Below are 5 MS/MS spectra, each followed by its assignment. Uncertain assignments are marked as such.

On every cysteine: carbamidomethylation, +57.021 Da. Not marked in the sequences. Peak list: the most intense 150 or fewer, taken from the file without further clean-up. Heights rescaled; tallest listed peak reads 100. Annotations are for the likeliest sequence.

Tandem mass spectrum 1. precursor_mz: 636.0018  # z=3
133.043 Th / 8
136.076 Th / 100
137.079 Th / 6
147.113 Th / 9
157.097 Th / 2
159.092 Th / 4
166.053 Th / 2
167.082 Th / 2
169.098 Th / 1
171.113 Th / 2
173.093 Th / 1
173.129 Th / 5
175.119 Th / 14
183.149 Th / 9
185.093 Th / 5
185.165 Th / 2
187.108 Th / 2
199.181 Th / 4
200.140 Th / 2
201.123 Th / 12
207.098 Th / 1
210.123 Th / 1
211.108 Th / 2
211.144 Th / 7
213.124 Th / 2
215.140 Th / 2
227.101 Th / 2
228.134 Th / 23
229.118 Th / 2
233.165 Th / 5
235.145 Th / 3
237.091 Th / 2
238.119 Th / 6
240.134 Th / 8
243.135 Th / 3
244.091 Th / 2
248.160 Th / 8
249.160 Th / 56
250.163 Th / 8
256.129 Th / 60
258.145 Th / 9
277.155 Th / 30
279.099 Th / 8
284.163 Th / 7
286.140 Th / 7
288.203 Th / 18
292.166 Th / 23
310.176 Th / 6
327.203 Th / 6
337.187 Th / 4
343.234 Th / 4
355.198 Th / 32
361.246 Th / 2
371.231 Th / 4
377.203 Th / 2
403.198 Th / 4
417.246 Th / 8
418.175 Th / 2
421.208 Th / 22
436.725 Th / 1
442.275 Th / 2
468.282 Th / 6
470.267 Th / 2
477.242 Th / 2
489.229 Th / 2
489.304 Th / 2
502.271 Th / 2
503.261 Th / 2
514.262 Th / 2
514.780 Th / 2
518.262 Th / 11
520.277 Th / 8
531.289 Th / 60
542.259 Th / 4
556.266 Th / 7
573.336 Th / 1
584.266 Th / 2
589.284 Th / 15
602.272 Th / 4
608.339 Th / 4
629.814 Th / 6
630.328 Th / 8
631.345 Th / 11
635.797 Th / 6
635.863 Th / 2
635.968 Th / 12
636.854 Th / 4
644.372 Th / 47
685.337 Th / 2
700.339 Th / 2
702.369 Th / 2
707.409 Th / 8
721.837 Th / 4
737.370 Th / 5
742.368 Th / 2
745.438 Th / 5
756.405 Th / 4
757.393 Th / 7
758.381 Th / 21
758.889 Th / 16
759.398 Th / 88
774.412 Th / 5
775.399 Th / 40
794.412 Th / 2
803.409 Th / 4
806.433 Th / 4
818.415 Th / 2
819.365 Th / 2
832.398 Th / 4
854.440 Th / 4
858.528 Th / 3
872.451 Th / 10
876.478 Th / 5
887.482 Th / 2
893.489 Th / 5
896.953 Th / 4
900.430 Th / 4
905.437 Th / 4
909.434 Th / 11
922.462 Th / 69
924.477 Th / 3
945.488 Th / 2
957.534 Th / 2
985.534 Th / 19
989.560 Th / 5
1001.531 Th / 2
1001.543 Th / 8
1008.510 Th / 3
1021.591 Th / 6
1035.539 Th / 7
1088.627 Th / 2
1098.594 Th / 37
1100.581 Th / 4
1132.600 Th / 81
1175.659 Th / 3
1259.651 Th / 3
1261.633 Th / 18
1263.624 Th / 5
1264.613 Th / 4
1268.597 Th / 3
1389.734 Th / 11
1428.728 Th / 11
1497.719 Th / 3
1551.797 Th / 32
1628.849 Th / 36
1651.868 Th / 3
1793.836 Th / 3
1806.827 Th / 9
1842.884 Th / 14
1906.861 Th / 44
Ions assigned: imm(Y) = 136.08; a2 = 249.16; y9 = 1098.59; y14 = 1628.85; b2 = 277.16; int(YLSG) = 421.21; y13^2 = 758.38; y13^2 M+1 = 758.89; y12 = 1428.73; y1 = 147.11; int(LSG) = 258.15; int(LSG-H2O) = 240.13; y2 = 248.16; a2 M+1 = 250.16; imm(C(cam)) = 133.04; y8 = 1001.54; y10^2 = 629.81; y5-NH3^2 = 310.18; imm(Y) M+1 = 137.08; int(LSGL) = 371.23; y3-H2O = 343.23; y3 = 361.25; int(SGLC) = 418.18; y4 = 489.30
Candidate peptides: {"LYLSGLCPHDLFQLTK as its M+1 isotope": "near certain, 99%"}
Modified residues: only the fixed ones
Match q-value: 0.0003
Precursor neutral mass: 1904.984 Da (M+1 peak)

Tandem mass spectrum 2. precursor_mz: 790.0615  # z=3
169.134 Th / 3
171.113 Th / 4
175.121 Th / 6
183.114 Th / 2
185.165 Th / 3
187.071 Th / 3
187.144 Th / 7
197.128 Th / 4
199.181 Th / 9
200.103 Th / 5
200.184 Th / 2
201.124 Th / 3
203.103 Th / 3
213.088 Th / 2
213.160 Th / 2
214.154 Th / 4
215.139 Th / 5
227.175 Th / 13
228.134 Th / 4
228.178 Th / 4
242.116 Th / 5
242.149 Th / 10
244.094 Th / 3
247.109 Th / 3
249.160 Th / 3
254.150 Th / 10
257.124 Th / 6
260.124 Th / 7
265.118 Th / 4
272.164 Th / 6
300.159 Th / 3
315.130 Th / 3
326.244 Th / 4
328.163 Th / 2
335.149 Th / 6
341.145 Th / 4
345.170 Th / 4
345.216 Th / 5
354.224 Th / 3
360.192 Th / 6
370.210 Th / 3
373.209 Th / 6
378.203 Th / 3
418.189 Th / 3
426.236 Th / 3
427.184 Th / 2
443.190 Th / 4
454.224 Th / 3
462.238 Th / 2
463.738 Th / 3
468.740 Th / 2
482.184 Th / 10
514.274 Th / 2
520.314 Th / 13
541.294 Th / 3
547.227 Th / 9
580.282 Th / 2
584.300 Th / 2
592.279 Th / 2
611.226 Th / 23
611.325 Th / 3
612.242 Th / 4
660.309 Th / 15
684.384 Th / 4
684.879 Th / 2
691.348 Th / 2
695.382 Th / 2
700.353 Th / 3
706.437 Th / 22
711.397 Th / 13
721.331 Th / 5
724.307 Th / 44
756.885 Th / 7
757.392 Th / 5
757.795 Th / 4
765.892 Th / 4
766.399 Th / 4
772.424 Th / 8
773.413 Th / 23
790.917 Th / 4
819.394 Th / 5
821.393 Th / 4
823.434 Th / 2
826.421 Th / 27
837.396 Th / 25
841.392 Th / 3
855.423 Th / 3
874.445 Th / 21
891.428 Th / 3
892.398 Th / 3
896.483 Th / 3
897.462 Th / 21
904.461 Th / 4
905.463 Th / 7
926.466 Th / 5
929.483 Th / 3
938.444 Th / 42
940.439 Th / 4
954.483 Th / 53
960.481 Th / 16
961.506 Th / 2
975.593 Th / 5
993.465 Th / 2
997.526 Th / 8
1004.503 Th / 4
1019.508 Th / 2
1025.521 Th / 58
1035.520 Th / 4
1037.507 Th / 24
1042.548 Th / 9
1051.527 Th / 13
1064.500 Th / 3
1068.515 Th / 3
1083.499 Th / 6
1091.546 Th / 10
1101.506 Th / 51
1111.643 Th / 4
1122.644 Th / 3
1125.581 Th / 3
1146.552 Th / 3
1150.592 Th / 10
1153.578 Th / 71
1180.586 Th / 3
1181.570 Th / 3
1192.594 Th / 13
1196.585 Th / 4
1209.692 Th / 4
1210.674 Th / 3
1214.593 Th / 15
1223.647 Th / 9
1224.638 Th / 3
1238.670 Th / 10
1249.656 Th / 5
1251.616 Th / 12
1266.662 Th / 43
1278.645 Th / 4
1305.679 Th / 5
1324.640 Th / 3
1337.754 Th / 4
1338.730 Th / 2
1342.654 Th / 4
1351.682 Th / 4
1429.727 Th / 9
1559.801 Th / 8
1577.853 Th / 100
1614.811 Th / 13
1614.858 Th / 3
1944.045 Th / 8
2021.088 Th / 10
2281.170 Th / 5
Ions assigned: b12 = 1153.58; b11 = 1025.52; b10 = 954.48; y8 = 1101.51; y5 = 724.31; b13 = 1266.66; y7 = 938.44; b8 = 826.42; y6 = 837.40; y8-CH4SO = 1037.51; y4 = 611.23; b9 = 897.46; y7-CH4SO = 874.45; y5-CH4SO = 660.31; y9 = 1214.59; int(IL) = 227.18; b7 = 711.40; y3 = 482.18; int(QL) = 242.15; a13 = 1238.67; y9-CH4SO = 1150.59; y4-CH4SO = 547.23; int(IL-CO) = 199.18; b14 = 1429.73; a11 = 997.53; int(TI-CO) = 187.14; b15-H2O^2 = 756.89; int(LYT-H2O) = 360.19; int(GAQ) = 257.12; y8-H2O = 1083.50; y2 = 335.15; y1 = 175.12; int(AQ) = 200.10; b15-H2O^2 M+1 = 757.39; int(TI) = 215.14; b15^2 = 765.89; y10-CH4SO = 1278.65; int(VA) = 171.11; y10 = 1342.65; int(PV) = 197.13; int(YT) = 265.12; int(IL) M+1 = 228.18; int(QL-CO) = 214.15; b15^2 M+1 = 766.40; y9-H2O = 1196.59; b3 = 345.17; y3-CH4SO = 418.19; int(DA) = 187.07; a12 = 1125.58; int(DAGA) = 315.13; int(YT-H2O) = 247.11; int(DAG) = 244.09; int(GAQL) = 370.21; int(LYT) = 378.20; int(PV-CO) = 169.13; b5 = 541.29; y10-H2O = 1324.64; int(IL-CO) M+1 = 200.18; int(AGAQ) = 328.16; b10-H2O^2 = 468.74
Candidate peptides: {"MGRPVAVDAGAQLYTILEM[Oxidation]CR as its M+1 isotope": "near certain, 99%"}
Modified residues: oxidation on M19
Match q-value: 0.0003
Precursor neutral mass: 2367.163 Da (M+1 peak)

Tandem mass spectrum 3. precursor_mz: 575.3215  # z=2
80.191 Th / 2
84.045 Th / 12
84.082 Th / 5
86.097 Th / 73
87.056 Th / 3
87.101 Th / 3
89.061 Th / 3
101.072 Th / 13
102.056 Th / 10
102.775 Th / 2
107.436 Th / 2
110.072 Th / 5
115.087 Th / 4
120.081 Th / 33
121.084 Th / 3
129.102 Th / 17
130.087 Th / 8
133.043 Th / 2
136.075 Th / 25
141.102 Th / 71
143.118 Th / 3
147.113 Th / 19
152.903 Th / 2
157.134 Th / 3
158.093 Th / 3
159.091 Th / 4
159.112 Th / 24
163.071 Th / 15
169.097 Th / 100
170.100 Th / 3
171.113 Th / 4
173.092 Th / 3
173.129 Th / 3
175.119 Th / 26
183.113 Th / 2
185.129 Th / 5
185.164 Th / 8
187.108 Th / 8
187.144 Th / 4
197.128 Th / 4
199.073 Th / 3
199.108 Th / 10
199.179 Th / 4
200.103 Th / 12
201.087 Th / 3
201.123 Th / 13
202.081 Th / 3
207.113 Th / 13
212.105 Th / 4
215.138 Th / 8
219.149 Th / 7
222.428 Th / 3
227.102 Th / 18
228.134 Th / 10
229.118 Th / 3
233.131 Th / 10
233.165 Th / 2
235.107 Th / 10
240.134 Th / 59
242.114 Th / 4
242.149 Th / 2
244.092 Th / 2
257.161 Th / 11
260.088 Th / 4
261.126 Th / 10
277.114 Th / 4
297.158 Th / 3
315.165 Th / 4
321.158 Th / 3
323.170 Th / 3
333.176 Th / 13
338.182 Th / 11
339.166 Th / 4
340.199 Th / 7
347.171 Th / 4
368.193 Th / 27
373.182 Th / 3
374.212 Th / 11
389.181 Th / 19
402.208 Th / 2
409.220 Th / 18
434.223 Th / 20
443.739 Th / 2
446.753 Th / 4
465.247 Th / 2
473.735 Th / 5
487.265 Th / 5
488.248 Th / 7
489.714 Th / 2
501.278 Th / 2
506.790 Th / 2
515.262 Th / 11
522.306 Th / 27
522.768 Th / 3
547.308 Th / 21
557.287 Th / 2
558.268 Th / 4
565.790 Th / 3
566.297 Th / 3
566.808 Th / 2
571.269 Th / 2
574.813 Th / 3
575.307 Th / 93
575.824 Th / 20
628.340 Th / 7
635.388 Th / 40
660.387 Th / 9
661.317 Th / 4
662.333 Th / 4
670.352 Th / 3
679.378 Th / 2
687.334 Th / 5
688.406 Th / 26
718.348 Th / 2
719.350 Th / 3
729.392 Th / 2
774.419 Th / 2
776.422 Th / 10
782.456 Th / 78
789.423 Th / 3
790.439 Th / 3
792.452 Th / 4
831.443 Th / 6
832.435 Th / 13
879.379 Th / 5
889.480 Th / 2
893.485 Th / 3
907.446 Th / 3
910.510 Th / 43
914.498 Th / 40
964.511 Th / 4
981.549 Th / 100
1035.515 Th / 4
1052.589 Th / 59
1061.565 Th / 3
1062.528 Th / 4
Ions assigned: b2 = 169.10; y8 = 981.55; y6 = 782.46; imm(L/I) = 86.10; a2 = 141.10; b3 = 240.13; y9 = 1052.59; y7 = 910.51; y5 = 635.39; imm(F) = 120.08; b4 = 368.19; y4 = 522.31; y1 = 175.12; imm(Y) = 136.08; y3 = 409.22; int(AY-CO) = 207.11; imm(Q) = 101.07; imm(Q-NH3) = 84.05; int(AQ) = 200.10; b5 = 515.26; y2 = 338.18; int(AY) = 235.11; a4 = 340.20; b6 = 628.34; a5 = 487.27; int(IA) = 185.13; int(AQF) = 347.17; int(IA-CO) = 157.13; b2 M+1 = 170.10; y7-NH3 = 893.49; y1-NH3 = 158.09; y2-NH3 = 321.16; imm(F) M+1 = 121.08; imm(L/I) M+1 = 87.10; prec-NH3^2 = 566.81
Candidate peptides: {"PAAQFIIAYR": "near certain, 99%"}
Modified residues: none
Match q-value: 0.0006
Precursor neutral mass: 1148.628 Da
Cleavage: one end was not made by the enzyme

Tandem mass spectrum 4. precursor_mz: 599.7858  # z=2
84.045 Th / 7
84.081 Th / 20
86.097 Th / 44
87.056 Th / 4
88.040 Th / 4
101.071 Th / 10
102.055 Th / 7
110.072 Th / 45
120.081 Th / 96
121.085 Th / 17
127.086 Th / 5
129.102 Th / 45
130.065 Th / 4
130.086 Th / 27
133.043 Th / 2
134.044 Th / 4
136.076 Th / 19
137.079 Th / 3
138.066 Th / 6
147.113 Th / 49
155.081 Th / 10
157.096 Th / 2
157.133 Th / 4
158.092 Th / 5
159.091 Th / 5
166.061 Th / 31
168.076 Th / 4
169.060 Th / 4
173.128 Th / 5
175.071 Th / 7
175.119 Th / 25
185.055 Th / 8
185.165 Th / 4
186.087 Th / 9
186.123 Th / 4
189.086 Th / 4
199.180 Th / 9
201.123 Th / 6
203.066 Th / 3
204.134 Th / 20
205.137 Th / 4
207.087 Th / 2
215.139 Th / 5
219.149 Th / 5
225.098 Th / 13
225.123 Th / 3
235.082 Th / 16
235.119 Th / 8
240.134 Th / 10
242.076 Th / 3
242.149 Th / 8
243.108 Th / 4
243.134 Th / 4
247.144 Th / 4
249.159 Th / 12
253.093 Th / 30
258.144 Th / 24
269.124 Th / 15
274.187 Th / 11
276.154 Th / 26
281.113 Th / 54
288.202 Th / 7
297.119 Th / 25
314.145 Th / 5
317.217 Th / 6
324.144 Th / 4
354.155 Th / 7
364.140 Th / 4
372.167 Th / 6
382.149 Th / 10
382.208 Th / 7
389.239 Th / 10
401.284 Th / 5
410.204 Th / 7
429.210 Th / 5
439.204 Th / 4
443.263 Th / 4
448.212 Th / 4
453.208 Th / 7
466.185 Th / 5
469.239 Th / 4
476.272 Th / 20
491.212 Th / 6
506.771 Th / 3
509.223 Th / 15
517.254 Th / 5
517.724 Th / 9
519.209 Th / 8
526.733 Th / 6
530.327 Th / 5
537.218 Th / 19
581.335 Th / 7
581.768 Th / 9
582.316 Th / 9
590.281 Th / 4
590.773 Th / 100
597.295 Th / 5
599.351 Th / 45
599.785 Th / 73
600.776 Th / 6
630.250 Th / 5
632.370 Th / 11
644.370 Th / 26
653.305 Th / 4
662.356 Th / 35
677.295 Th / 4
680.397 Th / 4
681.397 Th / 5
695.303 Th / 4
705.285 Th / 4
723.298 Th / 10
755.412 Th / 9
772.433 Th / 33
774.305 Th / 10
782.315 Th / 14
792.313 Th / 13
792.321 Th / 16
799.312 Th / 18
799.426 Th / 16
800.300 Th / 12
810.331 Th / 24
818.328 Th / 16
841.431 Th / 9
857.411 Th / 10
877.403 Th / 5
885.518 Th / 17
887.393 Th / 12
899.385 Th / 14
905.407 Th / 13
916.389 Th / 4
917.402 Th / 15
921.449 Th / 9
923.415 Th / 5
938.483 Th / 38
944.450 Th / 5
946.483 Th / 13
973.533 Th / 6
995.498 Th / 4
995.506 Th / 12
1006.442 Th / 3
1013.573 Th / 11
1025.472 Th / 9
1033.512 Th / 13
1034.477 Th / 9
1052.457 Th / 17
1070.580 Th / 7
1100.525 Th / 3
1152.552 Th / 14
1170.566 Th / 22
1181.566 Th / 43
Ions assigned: prec-H2O^2 = 590.77; imm(F) = 120.08; prec^2 = 599.79; y1 = 147.11; y1-H2O = 129.10; imm(H) = 110.07; imm(L/I) = 86.10; y5 = 662.36; b1 = 166.06; b2 = 253.09; y1-NH3 = 130.09; y2 = 276.15; y2-H2O = 258.14; b6 = 810.33; y4 = 476.27; imm(K-NH3) = 84.08; b4 = 537.22; b8 = 1052.46; imm(F) M+1 = 121.09; b6-H2O = 792.32; b2-H2O = 235.08; a4 = 509.22; y8 = 1033.51; a2 = 225.10; y7 = 946.48; b7-H2O = 905.41; b5 = 723.30; y3 = 389.24; b3-H2O = 382.15; b8-H2O^2 = 517.72; b4-H2O = 519.21; b7-H2O^2 = 453.21; imm(E-H2O) = 84.05; imm(E) = 102.06; a3 = 372.17; b8^2 = 526.73; int(SL) = 201.12; a1 = 138.07; imm(W) = 159.09; y8^2 = 517.25; b7 = 923.42; int(SL-CO) = 173.13; int(LE-CO) = 215.14; b5-H2O = 705.29; a5 = 695.30; int(HW) = 324.14; int(LE) = 243.13; int(LE-H2O) = 225.12
Candidate peptides: {"[Formyl]-HSFHWSLEK": "likely, 80%", "another sequence or form": "long shot, 20%"}
Precursor neutral mass: 1197.557 Da

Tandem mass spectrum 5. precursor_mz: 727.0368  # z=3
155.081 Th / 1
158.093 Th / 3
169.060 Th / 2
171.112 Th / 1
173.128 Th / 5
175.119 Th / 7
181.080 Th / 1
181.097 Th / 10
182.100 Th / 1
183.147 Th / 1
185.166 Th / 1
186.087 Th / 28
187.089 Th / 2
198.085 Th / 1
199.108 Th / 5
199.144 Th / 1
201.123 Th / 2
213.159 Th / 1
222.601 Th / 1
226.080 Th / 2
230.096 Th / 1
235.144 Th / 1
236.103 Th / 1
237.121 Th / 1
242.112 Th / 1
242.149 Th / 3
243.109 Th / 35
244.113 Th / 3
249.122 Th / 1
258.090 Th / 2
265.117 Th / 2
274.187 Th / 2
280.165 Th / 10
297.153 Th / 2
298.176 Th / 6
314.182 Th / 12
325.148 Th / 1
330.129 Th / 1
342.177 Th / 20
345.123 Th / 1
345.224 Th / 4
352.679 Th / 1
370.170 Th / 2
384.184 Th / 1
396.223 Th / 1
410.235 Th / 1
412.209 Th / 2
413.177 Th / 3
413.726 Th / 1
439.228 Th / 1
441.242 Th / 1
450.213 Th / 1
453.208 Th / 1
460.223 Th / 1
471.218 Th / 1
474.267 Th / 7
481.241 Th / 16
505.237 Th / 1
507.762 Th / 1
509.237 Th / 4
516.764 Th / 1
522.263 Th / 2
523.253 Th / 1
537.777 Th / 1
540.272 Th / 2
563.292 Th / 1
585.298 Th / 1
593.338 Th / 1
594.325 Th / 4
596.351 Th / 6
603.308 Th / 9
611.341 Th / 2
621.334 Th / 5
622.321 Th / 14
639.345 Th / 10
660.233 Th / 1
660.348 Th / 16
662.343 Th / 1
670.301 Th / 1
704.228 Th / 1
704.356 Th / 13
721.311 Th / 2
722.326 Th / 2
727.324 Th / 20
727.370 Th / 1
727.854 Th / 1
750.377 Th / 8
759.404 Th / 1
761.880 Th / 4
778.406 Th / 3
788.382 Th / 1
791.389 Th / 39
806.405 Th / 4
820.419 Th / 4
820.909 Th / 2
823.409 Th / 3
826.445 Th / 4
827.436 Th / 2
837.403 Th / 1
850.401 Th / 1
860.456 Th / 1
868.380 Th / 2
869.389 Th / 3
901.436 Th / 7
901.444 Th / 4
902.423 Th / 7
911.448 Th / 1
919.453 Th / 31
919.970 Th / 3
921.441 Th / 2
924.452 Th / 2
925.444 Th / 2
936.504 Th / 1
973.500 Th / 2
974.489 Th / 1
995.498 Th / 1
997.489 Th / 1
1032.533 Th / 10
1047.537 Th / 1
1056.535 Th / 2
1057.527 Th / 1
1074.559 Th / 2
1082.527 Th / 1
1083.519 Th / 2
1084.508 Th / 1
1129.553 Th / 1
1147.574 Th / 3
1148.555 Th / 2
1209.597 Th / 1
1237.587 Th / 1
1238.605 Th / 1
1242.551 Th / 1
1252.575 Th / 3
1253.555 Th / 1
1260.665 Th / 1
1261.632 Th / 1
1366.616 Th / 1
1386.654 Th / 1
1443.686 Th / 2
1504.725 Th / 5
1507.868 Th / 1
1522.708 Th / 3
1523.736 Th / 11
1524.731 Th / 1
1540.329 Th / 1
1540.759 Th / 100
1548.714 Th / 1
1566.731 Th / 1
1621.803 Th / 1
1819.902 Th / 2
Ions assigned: y15 = 1540.76; y7 = 791.39; b3 = 243.11; y8 = 919.45; b2 = 186.09; b4 = 342.18; b7-NH3 = 622.32; y6 = 704.36; a4 = 314.18; y15-NH3 = 1523.74; int(VPT-H2O) = 280.17; b7 = 639.35; int(PT-H2O) = 181.10; y9 = 1032.53; y5 = 603.31; y1 = 175.12; y4 = 474.27; y8-NH3 = 902.42; y8-H2O = 901.44; int(VPT) = 298.18; int(PT) = 199.11; int(TV-CO) = 173.13; b7-H2O = 621.33; y16^2 = 820.42; int(PGSD[Dehydrated]GL) = 509.24; y15-H2O^2 = 761.88; y3 = 345.22; b3 M+1 = 244.11; b13 = 1147.57; a2 = 158.09; int(LQ) = 242.15; y2 = 274.19; b6 = 540.27; int(TV) = 201.12; b2-NH3 = 169.06; b2 M+1 = 187.09; b3-NH3 = 226.08; b6-H2O = 522.26; y18-H2O = 1819.90; y8^2 = 460.22; int(PG) = 155.08; y9^2 = 516.76; b14 = 1260.67; y16-H2O = 1621.80; b4-NH3 = 325.15; int(GL) = 171.11; y6^2 = 352.68; int(PGS) = 242.11; b6-NH3 = 523.25; int(PT-H2O) M+1 = 182.10; y5-H2O = 585.30; y9-H2O^2 = 507.76; b5 = 439.23; int(EEA) = 330.13; b13-H2O = 1129.55; y15-NH3 M+1 = 1524.73
Candidate peptides: {"NAGVPTVPGSD[Dehydrated]GLLQSTEEAVR": "likely, 75%", "NAGVPTVPGS[Dehydrated]DGLLQSTEEAVR": "long shot, 10%"}
Precursor neutral mass: 2178.089 Da

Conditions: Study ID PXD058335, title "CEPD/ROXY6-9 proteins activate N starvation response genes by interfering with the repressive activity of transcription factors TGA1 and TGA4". This one is from Arabidopsis thaliana. Protease: trypsin. The data come from Q Exactive HF. Fragments with a clear isotope pattern were recalculated as singly charged ions.